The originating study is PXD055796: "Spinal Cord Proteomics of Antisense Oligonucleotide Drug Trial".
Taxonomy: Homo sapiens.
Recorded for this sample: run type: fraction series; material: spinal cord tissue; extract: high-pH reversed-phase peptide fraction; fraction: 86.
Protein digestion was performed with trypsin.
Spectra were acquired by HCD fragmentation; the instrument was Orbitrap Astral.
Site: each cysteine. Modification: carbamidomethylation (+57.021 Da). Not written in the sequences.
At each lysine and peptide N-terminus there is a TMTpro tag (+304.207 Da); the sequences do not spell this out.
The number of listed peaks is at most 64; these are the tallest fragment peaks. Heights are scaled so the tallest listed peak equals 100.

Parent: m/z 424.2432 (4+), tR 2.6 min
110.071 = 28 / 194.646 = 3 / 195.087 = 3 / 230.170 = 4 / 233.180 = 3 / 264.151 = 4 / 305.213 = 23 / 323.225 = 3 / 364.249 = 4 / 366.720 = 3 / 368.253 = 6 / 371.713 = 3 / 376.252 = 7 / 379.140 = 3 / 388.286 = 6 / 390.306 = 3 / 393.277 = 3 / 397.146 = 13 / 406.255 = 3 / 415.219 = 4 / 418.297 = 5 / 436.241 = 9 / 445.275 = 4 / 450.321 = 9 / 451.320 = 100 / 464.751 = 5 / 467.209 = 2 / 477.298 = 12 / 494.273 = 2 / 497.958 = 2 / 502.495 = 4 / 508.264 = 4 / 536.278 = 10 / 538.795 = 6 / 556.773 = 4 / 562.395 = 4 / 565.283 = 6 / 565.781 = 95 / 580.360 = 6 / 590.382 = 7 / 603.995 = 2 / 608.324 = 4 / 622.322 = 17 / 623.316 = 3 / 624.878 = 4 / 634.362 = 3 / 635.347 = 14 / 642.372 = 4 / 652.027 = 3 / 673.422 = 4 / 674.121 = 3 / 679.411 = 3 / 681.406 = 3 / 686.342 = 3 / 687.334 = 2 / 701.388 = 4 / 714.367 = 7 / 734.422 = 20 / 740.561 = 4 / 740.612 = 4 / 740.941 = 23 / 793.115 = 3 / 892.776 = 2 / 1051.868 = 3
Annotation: immonium H 110.071 | int HG 195.087 | intact tag 305.213 | b1 376.252 | int HGSD 397.146 | b5^2+ 436.241 | y1 451.320 | b6^2+ 464.751 | b7^2+ 508.264 | b2 536.278 | b8-18^2+ 556.773 | b8^2+ 565.781 | b9^2+ 622.322 | b3 635.347 | b4 734.422
First choice: ACVVHGSDLK, near certain, 99%
Modifications: only the fixed ones; Molecular formula: C61[13C]14H126N16[15N]4O21S; Matched intensity: 62%; Cleavages seen: 9 of 9; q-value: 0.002; Precursor neutral mass: 1692.944 Da